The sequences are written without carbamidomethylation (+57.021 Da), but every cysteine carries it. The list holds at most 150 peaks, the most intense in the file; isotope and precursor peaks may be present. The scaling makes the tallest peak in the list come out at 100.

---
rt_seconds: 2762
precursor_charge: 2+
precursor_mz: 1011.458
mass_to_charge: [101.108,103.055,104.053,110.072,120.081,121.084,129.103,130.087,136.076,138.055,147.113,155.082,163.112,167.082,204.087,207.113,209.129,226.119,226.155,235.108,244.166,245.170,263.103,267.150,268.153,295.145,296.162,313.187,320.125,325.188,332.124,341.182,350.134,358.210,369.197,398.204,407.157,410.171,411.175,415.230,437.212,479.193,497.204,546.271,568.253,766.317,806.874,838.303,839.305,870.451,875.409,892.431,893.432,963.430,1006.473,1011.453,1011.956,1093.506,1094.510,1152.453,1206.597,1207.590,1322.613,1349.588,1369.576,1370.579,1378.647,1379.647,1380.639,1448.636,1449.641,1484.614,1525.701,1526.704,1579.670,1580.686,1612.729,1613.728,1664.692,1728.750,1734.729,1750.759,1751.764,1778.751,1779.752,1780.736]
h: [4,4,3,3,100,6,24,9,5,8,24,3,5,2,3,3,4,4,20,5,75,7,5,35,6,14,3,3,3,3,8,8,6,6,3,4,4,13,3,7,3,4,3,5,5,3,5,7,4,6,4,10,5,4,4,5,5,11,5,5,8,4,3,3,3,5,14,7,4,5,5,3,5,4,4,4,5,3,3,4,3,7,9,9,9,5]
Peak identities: -
Peptide call: no peptide assigned
Observed mass: 2020.901 Da

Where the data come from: The sample is from Equus caballus. Recorded for this sample: material: synovial fluid; extract: native (no depletion). Protein digestion was performed with trypsin. These spectra were measured on Q Exactive.